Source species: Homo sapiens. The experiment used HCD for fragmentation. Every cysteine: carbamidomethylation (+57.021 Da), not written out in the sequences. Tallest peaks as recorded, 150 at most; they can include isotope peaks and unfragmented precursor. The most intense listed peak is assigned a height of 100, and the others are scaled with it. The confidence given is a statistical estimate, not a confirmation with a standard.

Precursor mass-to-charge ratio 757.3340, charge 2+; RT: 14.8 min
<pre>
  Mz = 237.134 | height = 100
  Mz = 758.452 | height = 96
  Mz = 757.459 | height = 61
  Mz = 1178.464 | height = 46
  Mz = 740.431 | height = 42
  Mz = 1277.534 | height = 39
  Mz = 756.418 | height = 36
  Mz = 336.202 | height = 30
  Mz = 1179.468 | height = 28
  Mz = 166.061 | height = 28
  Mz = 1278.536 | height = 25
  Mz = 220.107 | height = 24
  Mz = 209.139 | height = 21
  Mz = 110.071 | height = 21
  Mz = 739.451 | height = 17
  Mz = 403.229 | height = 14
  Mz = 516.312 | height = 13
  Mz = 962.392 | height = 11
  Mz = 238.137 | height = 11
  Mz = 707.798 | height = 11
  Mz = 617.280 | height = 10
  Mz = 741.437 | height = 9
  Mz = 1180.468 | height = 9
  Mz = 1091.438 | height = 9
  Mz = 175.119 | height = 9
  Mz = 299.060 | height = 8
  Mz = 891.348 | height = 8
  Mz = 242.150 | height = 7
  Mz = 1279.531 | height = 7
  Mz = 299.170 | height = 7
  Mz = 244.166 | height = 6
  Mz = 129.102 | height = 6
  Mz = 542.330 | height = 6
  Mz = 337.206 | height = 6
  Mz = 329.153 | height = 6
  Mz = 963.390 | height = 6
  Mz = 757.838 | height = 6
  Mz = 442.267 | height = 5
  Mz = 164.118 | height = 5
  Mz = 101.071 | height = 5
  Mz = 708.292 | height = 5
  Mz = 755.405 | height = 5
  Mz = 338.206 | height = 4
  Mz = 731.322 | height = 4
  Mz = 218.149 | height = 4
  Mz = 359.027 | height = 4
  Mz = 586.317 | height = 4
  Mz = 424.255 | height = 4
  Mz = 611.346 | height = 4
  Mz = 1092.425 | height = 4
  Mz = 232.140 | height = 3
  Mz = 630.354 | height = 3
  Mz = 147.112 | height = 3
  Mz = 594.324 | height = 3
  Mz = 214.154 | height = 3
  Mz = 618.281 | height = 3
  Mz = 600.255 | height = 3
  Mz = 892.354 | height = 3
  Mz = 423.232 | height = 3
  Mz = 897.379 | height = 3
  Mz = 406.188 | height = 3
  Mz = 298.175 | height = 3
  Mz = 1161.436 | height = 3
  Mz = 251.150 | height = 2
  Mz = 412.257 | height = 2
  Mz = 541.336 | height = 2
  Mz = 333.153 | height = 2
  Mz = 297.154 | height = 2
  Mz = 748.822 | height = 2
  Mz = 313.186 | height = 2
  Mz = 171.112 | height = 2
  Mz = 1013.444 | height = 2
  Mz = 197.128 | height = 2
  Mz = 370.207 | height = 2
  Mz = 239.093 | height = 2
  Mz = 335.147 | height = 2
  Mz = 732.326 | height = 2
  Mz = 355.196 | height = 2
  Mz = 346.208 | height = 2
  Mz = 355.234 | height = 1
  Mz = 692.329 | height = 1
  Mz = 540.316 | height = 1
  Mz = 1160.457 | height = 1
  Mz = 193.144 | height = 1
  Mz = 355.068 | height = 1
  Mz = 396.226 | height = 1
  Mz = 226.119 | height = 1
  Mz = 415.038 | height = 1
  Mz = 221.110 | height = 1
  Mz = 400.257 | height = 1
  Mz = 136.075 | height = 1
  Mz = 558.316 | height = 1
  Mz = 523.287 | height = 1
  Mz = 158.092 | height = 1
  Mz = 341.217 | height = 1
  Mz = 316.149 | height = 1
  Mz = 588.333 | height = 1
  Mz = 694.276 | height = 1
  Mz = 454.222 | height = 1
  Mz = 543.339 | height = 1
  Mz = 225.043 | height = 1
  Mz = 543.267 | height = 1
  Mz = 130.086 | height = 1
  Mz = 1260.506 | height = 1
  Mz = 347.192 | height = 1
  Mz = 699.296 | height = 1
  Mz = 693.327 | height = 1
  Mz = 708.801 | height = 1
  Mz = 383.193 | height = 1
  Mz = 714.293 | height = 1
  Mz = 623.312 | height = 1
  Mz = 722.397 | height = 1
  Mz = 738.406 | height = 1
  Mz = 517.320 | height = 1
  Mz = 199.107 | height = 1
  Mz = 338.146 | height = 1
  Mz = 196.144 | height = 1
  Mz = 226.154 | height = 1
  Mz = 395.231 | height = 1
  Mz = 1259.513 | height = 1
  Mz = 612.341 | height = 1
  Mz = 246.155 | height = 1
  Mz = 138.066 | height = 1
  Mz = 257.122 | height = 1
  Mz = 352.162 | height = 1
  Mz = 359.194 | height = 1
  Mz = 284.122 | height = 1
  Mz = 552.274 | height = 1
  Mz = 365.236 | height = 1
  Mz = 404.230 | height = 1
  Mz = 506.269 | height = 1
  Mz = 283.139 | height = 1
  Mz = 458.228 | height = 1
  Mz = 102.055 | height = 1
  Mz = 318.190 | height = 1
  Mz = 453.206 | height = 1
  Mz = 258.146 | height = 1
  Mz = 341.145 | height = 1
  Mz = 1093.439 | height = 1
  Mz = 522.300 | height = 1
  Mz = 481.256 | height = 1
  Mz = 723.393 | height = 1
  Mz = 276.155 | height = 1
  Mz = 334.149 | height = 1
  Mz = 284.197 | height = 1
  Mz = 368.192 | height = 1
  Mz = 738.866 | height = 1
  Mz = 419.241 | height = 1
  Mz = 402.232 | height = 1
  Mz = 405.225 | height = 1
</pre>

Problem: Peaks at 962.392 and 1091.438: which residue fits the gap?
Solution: A residue mass of 129.043, that of glutamate (E), matches the observed gap of 129.046.

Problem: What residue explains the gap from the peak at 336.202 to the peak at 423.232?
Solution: The two peaks differ by 87.030; this matches serine (S), residue mass 87.032.

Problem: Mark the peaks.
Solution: 237.13 (b2), 1178.46 (y10), 1277.53 (y11), 336.20 (b3), 1179.47 (y10+i), 1278.54 (y11+i), 209.14 (a2), 110.07 (immonium H), 962.39 (y8), 238.14 (b2+i), 707.80 (y12(2+)), 617.28 (y5), 1180.47 (y10+2i), 1091.44 (y9), 175.12 (y1), 891.35 (y7), 1279.53 (y11+2i), 337.21 (b3+i), 963.39 (y8+i), 731.32 (y6), 618.28 (y5+i), 600.26 (y5-NH3), 892.35 (y7+i), 423.23 (b4), 897.38 (b8), 406.19 (y3), 1161.44 (y10-NH3), 748.82 (precursor-NH3(2+)), 335.15 (y2), 732.33 (y6+i), 1160.46 (y10-H2O), 158.09 (y1-NH3), 316.15 (internal VSE), 1260.51 (y11-NH3), 714.29 (y6-NH3), 623.31 (b6), 1259.51 (y11-H2O), 552.27 (b5), 283.14 (internal PNA), 102.06 (immonium E), 318.19 (b3-H2O), 453.21 (internal HVSE), 405.23 (b4-H2O)

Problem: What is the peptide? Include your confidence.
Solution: VHVSEACNPNACR (0.99)

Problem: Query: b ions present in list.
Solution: b2, b3, b4, b5, b6 and b8.